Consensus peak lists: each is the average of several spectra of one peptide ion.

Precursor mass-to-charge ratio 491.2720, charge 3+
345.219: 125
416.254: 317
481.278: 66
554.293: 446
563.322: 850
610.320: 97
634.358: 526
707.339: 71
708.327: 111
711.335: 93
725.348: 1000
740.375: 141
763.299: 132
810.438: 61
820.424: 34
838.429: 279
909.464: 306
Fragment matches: 345.219: y3 +VAR | 416.254: y4 +A | 563.322: y5 +F | 634.358: y6 +A | 481.278: b4 | 610.320: b5 +E | 725.348: b6 +D | 838.429: b7 +L | 909.464: b8 +A | 707.339: b6-H2O | 708.327: b6-NH3 | 820.424: b7-H2O | 810.438: a7
Putative peptide: QRPVEDLAFAVAR (prob. 0.99)
PTMs: none
Backbone bonds with an ion: 7 of 12

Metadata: The analysed material came from Zea mays. Spectra were acquired by CID fragmentation.